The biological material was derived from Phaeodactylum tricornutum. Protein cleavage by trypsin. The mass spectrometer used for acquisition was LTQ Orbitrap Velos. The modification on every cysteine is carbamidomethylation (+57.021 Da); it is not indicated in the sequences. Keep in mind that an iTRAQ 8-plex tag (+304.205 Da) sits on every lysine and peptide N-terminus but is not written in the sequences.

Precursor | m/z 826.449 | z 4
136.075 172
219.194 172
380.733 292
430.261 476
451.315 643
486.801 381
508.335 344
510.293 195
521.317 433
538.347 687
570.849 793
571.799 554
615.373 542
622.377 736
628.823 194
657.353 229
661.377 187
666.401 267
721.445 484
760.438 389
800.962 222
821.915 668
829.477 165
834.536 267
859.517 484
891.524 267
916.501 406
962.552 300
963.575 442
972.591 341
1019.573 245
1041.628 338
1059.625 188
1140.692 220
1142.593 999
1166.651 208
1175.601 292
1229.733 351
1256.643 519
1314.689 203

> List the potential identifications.
VEQVVLSVALSNGAEFVNPESYQSK
Confidence: confident, 99%
Could also be: -

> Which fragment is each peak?
imm. Y 136.075
y1 451.315
y2-NH3 521.317
y2 538.347
y7++ 571.799
y8++ 628.823
b3 661.377
y3 666.401
b4 760.438
y4 829.477
b5 859.517
y5 916.501
b6 972.591
b7-H2O 1041.628
b7 1059.625
b8-H2O 1140.692
y7 1142.593
b9 1229.733
y8 1256.643

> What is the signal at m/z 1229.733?
Peak at m/z 1229.733, assigned b9: the first 9 residues (VEQVVLSVA), charge 1+.

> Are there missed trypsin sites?
None.

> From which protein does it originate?
Uncharacterized protein (PTTT1_LOCUS39119, A0A8J9X569), residues 295 to 319.

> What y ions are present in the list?
y1, y2, y3, y4, y5, y7 and y8.